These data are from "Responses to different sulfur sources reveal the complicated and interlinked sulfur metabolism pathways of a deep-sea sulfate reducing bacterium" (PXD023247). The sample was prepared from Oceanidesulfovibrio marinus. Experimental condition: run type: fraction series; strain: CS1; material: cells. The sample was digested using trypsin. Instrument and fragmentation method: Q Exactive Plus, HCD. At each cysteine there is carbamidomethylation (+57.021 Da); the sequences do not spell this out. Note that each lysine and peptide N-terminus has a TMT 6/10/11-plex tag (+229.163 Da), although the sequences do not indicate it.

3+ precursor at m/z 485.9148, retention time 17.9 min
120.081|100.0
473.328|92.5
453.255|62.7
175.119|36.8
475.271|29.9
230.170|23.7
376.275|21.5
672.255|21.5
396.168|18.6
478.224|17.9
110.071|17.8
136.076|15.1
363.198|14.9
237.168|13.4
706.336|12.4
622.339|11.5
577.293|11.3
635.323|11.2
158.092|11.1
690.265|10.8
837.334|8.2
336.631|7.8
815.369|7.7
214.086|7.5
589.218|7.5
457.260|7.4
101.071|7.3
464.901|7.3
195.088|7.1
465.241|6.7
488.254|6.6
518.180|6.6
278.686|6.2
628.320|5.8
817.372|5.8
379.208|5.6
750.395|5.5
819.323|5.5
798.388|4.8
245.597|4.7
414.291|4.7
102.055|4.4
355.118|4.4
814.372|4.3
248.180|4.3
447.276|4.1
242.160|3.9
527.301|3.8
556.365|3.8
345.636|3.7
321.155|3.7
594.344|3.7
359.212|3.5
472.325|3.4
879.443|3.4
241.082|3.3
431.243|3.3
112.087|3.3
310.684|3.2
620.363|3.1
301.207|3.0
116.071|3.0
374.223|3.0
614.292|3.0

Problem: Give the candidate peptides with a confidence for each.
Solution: SGTFQEVDSTR
Estimated confidence: 0.99
Lower-ranked matches: none

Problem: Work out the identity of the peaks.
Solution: 101.071 -> imm(Q) | 102.055 -> imm(E) | 112.087 -> imm(R-NH3) | 120.081 -> imm(F) | 158.092 -> y1-NH3 | 175.119 -> y1 | 230.170 -> whole tag | 363.198 -> y3 | 374.223 -> b2 | 447.276 -> a3 | 457.260 -> b3-H2O | 475.271 -> b3 | 478.224 -> y4 | 577.293 -> y5 | 594.344 -> a4 | 622.339 -> b4 | 706.336 -> y6 | 750.395 -> b5 | 817.372 -> y7-NH3 | 879.443 -> b6

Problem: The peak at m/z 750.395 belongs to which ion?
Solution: m/z 750.395 represents b5, namely the first 5 residues (SGTFQ), charge 1+.

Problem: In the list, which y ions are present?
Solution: y1, y3, y4, y5 and y6.